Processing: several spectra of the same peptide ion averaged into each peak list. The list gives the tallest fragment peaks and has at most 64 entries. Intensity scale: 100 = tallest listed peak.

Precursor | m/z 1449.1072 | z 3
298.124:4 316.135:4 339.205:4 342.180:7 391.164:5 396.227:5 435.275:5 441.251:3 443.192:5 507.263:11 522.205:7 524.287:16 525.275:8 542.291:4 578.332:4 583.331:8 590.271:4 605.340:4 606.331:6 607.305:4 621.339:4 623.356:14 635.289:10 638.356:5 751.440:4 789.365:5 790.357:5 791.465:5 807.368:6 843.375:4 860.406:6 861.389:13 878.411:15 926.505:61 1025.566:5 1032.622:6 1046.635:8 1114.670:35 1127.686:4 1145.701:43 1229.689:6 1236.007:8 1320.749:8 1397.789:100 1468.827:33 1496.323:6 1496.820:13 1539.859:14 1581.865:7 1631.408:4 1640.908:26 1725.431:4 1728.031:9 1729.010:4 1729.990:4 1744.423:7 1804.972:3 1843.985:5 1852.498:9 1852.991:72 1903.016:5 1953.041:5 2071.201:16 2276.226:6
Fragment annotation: {"y17": 1729.990, "y32 2+": 1496.820, "y34 2+ +GL": 1581.865, "y35 2+ +V": 1631.408, "y37 2+ +GM": 1725.431, "y40 2+ +PGT": 1852.991, "y42 2+ +TV": 1953.041, "b4": 342.180, "b5 +V": 441.251, "b6 +T": 542.291, "y40-H2O 2+": 1843.985, "b6-H2O": 524.287, "b6-NH3": 525.275, "b7-H2O": 623.356}
First choice: NGLGVTVPGTGMVGLPIAAALGALGGN(+0.98)ANAGLEVLKDATAQAISDAK - 0.30; alternatively NGLGVTVPGTGMVGLPIAAALGALGGNAN(+0.98)AGLEVLKDATAQAISDAK - 0.30
These differ only in where the modification sits.

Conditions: Origin (species): Escherichia coli. Peptides were fragmented with HCD.